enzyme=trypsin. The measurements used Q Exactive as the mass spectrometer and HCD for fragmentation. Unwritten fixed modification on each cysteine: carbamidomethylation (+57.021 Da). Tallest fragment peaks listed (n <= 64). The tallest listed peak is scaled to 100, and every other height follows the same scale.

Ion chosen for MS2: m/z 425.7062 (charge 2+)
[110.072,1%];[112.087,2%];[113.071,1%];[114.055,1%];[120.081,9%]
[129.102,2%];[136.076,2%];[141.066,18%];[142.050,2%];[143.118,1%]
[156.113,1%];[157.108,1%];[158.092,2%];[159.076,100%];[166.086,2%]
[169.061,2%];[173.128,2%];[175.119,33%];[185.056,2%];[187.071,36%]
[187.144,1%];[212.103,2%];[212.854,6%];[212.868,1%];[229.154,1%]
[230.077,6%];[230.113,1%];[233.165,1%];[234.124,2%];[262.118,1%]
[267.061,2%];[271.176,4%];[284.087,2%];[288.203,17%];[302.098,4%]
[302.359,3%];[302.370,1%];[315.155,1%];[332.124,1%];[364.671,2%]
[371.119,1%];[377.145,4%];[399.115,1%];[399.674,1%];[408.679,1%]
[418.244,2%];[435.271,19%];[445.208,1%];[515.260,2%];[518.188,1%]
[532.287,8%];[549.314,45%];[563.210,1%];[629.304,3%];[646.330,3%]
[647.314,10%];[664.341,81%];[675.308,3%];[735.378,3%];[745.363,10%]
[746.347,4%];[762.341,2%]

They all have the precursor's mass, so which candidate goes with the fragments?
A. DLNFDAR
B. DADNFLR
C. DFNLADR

B, sequence DADNFLR.

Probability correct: 99%
Assignments: 159.076: a(2)+, 664.341: y(5)+, 549.314: y(4)+, 187.071: b(2)+, 175.119: y(1)+, 435.271: y(3)+, 288.203: y(2)+, 647.314: y(5)-NH3+, 120.081: imm(F), 532.287: y(4)-NH3+, 230.077: DN internal, 302.098: b(3)+, 377.145: DNF internal, 271.176: y(2)-NH3+, 646.330: y(5)-H2O+, 735.378: y(6)+, 284.087: b(3)-H2O+, 158.092: y(1)-NH3+, 169.061: b(2)-H2O+, 418.244: y(3)-NH3+, 234.124: NF-CO internal, 112.087: imm(R-NH3), 262.118: NF internal, 157.108: y(1)-H2O+, 563.210: b(5)+, 399.115: b(4)-NH3+